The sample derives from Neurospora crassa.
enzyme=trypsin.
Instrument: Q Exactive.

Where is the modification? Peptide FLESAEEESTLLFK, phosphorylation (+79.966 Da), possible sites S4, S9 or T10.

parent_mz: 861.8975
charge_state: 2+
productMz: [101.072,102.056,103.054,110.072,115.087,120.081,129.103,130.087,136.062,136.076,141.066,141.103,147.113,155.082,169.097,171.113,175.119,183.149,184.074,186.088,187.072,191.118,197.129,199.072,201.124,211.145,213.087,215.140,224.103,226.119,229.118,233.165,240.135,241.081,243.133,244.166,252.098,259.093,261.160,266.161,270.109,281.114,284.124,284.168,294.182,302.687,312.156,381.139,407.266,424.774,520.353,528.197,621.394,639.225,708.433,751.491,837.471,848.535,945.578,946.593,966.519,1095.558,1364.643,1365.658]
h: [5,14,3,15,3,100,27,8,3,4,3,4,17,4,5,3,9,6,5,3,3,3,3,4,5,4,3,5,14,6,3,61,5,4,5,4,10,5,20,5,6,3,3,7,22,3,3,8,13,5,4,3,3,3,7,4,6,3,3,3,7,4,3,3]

With the modification at S4, the peptide reads FLES[+79.9663]AEEESTLLFK. Judged by y6 at 708.433, y7 at 837.471 and y8 at 966.519, the fit is to S4 and not to S9. It is S4, and not T10, that fits y6 at 708.433, y7 at 837.471 and y8 at 966.519.

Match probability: 0.99
Interpreted peaks: 120.081: imm. F, 233.165: a2, 129.103: y1-18, 294.182: y2, 261.160: b2, 147.113: y1, 102.056: imm. E, 407.266: y3, 130.087: y1-17, 966.519: y8, 708.433: y6, 837.471: y7, 243.133: internal LE, 259.093: internal EE, 215.140: internal TL, 520.353: y4, 1095.558: y9, 241.081: internal EE-18, 621.394: y5, 197.129: internal TL-18